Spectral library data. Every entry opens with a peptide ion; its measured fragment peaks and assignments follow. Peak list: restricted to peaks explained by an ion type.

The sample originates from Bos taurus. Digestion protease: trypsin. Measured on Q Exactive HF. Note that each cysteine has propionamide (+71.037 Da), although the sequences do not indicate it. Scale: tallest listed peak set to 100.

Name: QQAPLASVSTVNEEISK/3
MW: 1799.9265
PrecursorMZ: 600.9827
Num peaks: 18
129.102 100 y1-H2O+
130.086 34 y1-NH3+
147.113 77 y1+
234.145 27 y2+
240.098 46 b2-NH3+
310.151 29 b3-H2O+
311.136 29 b3-NH3+
328.157 34 b3+
408.191 28 b4-NH3+
521.273 30 b5-NH3+
591.325 36 b6-H2O+
609.330 40 b6+
678.359 67 b7-H2O+
679.349 38 b7-NH3+
696.368 48 b7+
719.358 70 y6+
818.427 59 y7+
1006.503 72 y9+
Reliability: 0.99

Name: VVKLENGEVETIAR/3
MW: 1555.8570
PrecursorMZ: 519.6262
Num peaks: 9
171.150 68 a2+
175.119 56 y1+
199.143 14 b2+
246.155 31 y2+
359.239 23 y3+
460.287 89 y4+
589.329 100 y5+
679.863 32 y12++
688.397 57 y6+
Reliability: 0.99

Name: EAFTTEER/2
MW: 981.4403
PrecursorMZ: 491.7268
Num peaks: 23
74.060 8 imm T
84.045 4 imm E-H2O
102.055 18 a1+
120.081 100 imm F
173.092 26 a2+
175.119 14 y1+
183.076 17 b2-H2O+
201.087 21 b2+
221.128 13 internal-FT-CO
231.112 3 internal-FT-H2O
249.123 11 internal-FT
287.134 3 y2-NH3+
304.161 22 y2+
309.148 4 y5-H2O++
330.143 5 b3-H2O+
382.680 8 y6-H2O++
431.188 6 b4-H2O+
433.202 20 y3+
516.241 4 y4-H2O+
534.251 48 y4+
617.287 5 y5-H2O+
635.298 47 y5+
782.367 21 y6+
Reliability: 0.99

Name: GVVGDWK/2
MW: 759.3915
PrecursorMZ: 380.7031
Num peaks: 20
72.081 89 imm V
84.081 5 imm K-NH3
129.102 100 a2+
130.086 3 y1-NH3+
147.112 10 y1+
157.097 29 b2+
159.091 11 imm W
256.165 2 b3+
272.125 6 internal-VGD
274.118 2 internal-DW-CO
302.112 1 internal-DW
302.658 5 y5++
315.180 1 y2-H2O+
316.165 3 y2-NH3+
333.192 30 y2+
430.207 5 y3-H2O+
448.218 2 y3+
458.202 2 internal-VGDW
505.241 19 y4+
604.307 28 y5+
Reliability: 0.95